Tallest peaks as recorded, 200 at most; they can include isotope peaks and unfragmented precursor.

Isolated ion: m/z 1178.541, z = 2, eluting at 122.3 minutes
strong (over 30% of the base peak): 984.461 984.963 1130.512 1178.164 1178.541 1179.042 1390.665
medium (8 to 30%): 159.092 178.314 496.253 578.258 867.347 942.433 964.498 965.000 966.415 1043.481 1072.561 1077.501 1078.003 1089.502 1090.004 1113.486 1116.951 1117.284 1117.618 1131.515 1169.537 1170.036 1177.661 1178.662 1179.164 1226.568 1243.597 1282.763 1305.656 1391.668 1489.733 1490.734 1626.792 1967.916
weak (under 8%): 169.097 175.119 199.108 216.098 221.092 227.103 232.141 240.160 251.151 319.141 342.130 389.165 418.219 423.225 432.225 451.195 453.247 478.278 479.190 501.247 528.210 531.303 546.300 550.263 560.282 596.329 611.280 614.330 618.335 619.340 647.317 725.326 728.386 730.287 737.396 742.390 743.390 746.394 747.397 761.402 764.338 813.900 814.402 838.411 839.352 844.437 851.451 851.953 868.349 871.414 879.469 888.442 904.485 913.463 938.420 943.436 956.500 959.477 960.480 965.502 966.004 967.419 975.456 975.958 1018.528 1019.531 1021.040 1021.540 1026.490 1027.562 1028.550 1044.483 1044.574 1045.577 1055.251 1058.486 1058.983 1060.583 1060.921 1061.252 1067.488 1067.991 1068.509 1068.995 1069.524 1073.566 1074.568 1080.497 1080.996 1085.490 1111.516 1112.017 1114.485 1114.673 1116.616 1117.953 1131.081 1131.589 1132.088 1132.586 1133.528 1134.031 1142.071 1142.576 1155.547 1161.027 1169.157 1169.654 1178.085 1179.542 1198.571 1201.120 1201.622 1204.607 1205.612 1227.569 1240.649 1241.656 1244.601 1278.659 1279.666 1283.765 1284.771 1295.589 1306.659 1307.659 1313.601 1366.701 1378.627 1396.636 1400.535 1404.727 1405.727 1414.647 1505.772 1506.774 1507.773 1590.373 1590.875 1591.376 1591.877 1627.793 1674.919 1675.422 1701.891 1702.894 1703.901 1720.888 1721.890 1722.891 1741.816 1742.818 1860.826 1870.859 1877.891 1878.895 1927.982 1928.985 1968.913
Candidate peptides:
- MAWPEDHVFISTPSFN[Deamidated]YTGR [99%]
Calculated monoisotopic mass: 2355.0630 Da; Matched intensity: 57%; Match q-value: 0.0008; Observed mass: 2355.067 Da
Interpreted peaks: 159.092 = Imm-W | 175.119 = y1 | 199.108 = internal-TP | 227.103 = internal-PE | 232.141 = y2 | 342.130 = internal-PED | 389.165 = b3 | 479.190 = internal-PEDH | 496.253 = y4 | 528.210 = internal-WPED | 578.258 = internal-PEDHV | 611.280 = y5 | 725.326 = internal-PEDHVF | 730.287 = b6 | 813.900 = y14++ | 814.402 = y14++ 13C | 839.352 = a7 | 867.347 = b7 | 868.349 = b7 13C | 871.414 = y15++ | 938.420 = a8 | 942.433 = y8 | 943.436 = y8 13C | 966.415 = b8 | 967.419 = b8 13C | 975.456 = y17-H2O++ | 975.958 = y17-H2O++ 13C | 984.461 = y17++ | 984.963 = y17++ 13C | 1043.481 = y9 | 1044.483 = y9 13C | 1077.501 = y18++ | 1078.003 = y18++ 13C | 1085.490 = a9 | 1113.486 = b9 | 1114.485 = b9 13C | 1130.512 = y10 | 1131.515 = y10 13C | 1169.537 = p-H2O++ | 1170.036 = p-H2O++ 13C | 1178.541 = p++ | 1179.042 = p++ 13C | 1179.542 = p++ 13C2 | 1198.571 = a10 | 1226.568 = b10 | 1227.569 = b10 13C | 1243.597 = y11 | 1244.601 = y11 13C | 1295.589 = b11-H2O | 1313.601 = b11 | 1390.665 = y12 | 1391.668 = y12 13C | 1396.636 = b12-H2O | 1414.647 = b12 | 1489.733 = y13 | 1490.734 = y13 13C | 1626.792 = y14 | 1627.793 = y14 13C | 1741.816 = y15 | 1742.818 = y15 13C | 1860.826 = b16 | 1870.859 = y16 | 1967.916 = y17 | 1968.913 = y17 13C

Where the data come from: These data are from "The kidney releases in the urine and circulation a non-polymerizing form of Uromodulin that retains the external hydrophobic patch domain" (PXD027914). The sample was sourced from Homo sapiens. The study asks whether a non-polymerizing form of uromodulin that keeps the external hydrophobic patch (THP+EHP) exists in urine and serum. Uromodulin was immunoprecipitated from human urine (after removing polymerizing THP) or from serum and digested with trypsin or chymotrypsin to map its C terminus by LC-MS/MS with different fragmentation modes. Conditions of this sample: method: Orbitrap Fusion Lumos, trypsin digest, EThcD. Enzyme used for proteolysis: trypsin. Fragmentation was done with HCD.